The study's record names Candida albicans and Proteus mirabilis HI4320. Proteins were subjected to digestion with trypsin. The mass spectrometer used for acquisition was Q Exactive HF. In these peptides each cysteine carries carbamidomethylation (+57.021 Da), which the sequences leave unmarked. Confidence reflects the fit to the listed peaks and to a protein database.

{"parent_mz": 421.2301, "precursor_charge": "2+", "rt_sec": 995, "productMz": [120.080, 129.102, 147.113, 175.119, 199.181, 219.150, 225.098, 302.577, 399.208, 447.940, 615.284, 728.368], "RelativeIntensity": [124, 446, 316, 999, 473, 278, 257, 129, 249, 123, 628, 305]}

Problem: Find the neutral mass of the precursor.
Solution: It is 840.446 Da, since (m/z − 1.00728) × 2 gives that value.

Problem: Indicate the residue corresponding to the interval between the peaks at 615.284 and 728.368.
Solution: Gap of 113.084 observed, consistent with residue mass 113.084 for leucine or isoleucine (L/I).

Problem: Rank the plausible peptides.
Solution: LLSESHR (probable)

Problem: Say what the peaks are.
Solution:
m/z 175.119: y1
m/z 199.181: a2
m/z 225.098: internal-SH
m/z 399.208: y3
m/z 615.284: y5
m/z 728.368: y6

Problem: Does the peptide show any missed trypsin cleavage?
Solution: No missed sites.

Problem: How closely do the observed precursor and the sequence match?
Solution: Theoretical m/z = 421.2300, thus error = +0.3 ppm.

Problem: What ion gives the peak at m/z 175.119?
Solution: The peak at m/z 175.119 belongs to y1, i.e. the last residue (R), charge 1+.